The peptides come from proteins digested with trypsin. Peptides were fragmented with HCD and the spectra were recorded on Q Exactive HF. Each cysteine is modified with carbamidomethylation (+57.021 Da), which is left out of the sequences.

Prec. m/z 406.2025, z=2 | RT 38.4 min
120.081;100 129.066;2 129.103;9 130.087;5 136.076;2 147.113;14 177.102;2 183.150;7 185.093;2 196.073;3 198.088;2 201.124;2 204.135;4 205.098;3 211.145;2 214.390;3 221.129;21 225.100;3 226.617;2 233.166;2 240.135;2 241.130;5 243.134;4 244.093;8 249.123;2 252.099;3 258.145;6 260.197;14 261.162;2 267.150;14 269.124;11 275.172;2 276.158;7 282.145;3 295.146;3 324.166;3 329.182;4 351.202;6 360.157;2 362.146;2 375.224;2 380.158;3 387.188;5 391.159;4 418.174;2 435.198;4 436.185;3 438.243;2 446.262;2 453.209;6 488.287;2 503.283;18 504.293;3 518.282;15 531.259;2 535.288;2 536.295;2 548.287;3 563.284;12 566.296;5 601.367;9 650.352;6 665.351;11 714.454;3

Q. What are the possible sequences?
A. TFPDFGK (very likely)

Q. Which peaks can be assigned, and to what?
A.
ion	m/z
immonium F	120.081
y1-H2O	129.103
y1-NH3	130.087
y1	147.113
internal FG-CO	177.102
y2	204.135
internal FG	205.098
a2	221.129
b2	249.123
y5++	282.145
y3	351.202
internal FPD	360.157
y5	563.284
Likely interfering peptide: SHVLELPYAGK/3 at m/z 405.22, with b2 225.100, y3 275.172, b3 324.166, y5 535.288, b5 566.296